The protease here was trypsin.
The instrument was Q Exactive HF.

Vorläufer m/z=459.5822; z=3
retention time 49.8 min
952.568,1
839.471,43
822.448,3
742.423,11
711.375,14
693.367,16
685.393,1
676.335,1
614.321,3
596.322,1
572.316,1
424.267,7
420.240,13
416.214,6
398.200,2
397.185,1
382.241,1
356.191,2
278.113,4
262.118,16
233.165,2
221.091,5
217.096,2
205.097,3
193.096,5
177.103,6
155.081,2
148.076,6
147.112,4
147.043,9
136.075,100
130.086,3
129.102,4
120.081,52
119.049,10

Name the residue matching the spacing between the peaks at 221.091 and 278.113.
Taking the difference yields 57.022, in agreement with glycine (G), residue mass 57.021.

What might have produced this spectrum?
YGGFLPGIRPGDK
Estimated probability: 99%

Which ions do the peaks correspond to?
147.112 = y1 +K, 416.214 = y4 +PGD, 572.316 = y5 +R, 685.393 = y6 +I, 742.423 = y7 +G, 839.471 = y8 +P, 420.240 = y8^2+, 952.568 = y9 +L, 221.091 = b2 +YG, 278.113 = b3 +G, 129.102 = y1-H2O, 130.086 = y1-NH3, 398.200 = y4-H2O, 822.448 = y8-NH3, 193.096 = a2, 155.081 = PG internal, 177.103 = GF-CO internal, 205.097 = GF internal, 262.118 = GGF internal, 424.267 = PGIR internal, 120.081 = imm. F, 136.075 = imm. Y